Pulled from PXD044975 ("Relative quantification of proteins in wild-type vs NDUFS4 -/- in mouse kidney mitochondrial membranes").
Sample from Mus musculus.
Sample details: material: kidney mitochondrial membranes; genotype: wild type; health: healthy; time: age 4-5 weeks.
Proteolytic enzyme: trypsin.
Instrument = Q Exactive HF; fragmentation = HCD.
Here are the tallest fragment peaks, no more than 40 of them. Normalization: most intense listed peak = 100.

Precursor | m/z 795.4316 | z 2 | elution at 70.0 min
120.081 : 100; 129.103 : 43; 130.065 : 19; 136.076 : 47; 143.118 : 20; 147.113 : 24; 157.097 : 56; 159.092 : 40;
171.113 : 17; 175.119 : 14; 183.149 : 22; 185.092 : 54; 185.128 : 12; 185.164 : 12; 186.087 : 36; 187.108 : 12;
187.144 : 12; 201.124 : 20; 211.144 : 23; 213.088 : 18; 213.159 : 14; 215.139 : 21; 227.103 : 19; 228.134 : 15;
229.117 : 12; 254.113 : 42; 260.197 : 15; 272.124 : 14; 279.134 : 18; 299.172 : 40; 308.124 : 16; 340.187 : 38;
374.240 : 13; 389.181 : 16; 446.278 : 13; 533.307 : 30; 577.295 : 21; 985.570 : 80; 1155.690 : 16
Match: SPSYGIPELLSWLK, secure
Modifications: none
Monoisotopic mass: 1588.8501 Da
Intensity explained: 61%
Bonds covered: 8 of 13
Protein match: Kynurenine/alpha-aminoadipate aminotransferase, mitochondrial (Aadat, Q9WVM8)
Taxon: Mus musculus
Termini: one end was not made by the enzyme
Order not shown by the fragments: S1-P2, G5-I6, P7-L10
Assignments: 129.103 (y1-H2O); 136.076 (imm Y); 143.118 (int GI-CO); 147.113 (y1); 157.097 (a2); 159.092 (imm W); 171.113 (int GI); 183.149 (int IP-CO); 185.092 (b2); 201.124 (int LS); 211.144 (int IP); 227.103 (int PE); 254.113 (b3-H2O); 260.197 (y2); 272.124 (b3); 308.124 (int SYG); 340.187 (int IPE); 446.278 (y3); 533.307 (y4); 985.570 (y8); 1155.690 (y10)